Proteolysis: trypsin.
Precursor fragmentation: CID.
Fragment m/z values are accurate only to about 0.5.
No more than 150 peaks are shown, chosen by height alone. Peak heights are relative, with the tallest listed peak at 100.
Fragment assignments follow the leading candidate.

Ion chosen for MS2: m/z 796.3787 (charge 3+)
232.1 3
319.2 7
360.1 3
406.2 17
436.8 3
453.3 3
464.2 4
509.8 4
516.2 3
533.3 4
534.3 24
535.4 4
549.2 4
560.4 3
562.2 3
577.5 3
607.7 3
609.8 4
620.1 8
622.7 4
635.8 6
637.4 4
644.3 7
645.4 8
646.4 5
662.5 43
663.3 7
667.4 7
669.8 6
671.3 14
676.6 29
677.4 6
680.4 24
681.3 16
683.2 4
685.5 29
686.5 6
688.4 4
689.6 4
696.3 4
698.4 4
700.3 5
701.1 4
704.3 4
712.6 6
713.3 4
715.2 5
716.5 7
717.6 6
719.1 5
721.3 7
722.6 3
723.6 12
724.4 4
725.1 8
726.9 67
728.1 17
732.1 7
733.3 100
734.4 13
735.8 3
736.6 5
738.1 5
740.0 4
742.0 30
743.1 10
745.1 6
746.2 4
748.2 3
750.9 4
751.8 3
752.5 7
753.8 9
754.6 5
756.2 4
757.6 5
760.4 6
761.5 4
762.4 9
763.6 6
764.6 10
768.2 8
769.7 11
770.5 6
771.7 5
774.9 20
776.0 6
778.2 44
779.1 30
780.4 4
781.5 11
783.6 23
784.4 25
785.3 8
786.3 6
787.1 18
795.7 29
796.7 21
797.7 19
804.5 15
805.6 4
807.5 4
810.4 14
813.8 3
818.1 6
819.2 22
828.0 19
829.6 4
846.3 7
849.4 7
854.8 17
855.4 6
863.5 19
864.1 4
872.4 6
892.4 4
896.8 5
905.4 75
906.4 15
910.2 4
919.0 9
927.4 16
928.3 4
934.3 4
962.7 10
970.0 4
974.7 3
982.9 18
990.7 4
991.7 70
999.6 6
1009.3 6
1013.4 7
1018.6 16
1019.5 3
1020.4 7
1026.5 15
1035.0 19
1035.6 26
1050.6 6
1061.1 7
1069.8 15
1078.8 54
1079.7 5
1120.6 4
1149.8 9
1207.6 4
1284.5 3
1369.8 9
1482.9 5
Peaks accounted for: 232.1 [y2 +GR] | 319.2 [y3 +S] | 406.2 [y4 +S] | 534.3 [y5 +Q] | 662.5 [y6 +Q] | 733.3 [y7 +A] | 804.5 [y8 +A] | 905.4 [y9 +T] | 1018.6 [y10 +I] | 726.9 [y14(2+)] | 962.7 [y18(2+)] | 464.2 [b4] | 1369.8 [b12] | 685.5 [b12(2+)] | 742.0 [b13(2+) +I] | 828.0 [b15(2+) +TA] | 863.5 [b16(2+) +A] | 927.4 [b17(2+) +Q] | 991.7 [b18(2+) +Q] | 1035.0 [b19(2+) +S] | 1078.8 [b20(2+) +S] | 645.4 [y6-17] | 774.9 [y15-18(2+)] | 535.4 [y5+i] | 663.3 [y6+i] | 734.4 [y7+i] | 805.6 [y8+i] | 906.4 [y9+i] | 1019.5 [y10+i]
What it could be:
  FNTTDNKNDVGYITAAQQSSGR [99%]
Modifications: none
Chemical formula: C99H155N31O38
Theoretical neutral mass: 2386.1149 Da
Intensity explained: 42%
From protein: Putative cell wall binding repeat-containing protein (SAMN02745229_04032, A0A1M6G673)
Observed mass: 2386.114 Da